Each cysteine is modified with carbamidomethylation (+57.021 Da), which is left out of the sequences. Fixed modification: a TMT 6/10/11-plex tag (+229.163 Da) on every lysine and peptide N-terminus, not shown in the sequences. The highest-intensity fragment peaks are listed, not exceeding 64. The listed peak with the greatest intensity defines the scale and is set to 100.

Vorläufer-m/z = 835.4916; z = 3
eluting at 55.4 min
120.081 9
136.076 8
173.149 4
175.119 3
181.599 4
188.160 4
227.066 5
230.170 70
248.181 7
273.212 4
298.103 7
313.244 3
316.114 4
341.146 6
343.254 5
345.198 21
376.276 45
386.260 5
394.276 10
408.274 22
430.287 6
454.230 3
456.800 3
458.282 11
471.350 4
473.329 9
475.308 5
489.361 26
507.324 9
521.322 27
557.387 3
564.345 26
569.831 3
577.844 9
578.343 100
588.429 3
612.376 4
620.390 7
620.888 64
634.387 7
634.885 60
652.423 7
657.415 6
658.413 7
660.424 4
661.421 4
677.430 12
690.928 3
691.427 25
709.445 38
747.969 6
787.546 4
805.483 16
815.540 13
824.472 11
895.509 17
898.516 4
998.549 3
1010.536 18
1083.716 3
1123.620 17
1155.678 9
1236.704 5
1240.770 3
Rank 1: DLKPENLILDADGYLK [almost certain]
Modified residues: only the fixed ones | Chemical formula: C106[13C]12H193N22[15N]3O33 | Protein: cGMP-dependent protein kinase 2 (Prkg2, Q64595) | Precursor neutral mass: 2503.453 Da
Labelled peaks: 376.276 = y1, 489.361 = y2, 652.423 = y3, 709.445 = y4, 824.472 = y5, 895.509 = y6, 1010.536 = y7, 1123.620 = y8, 1236.704 = y9, 345.198 = b1, 458.282 = b2, 815.540 = b3, 408.274 = b3++, 456.800 = b4++, 521.322 = b5++, 1155.678 = b6, 578.343 = b6++, 634.885 = b7++, 691.427 = b8++, 747.969 = b9++, 805.483 = b10++, 898.516 = b12++, 471.350 = y2-H2O, 569.831 = b6-NH3++, 430.287 = a2, 787.546 = a3, 341.146 = internal-PEN, 454.230 = internal-PENL, 136.076 = Imm-Y, 230.170 = tag ion

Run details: The origin of the sample is Rattus norvegicus. Experimental condition: material: whole brain. Cleaved with trypsin. Spectra were recorded on Orbitrap Fusion using HCD fragmentation.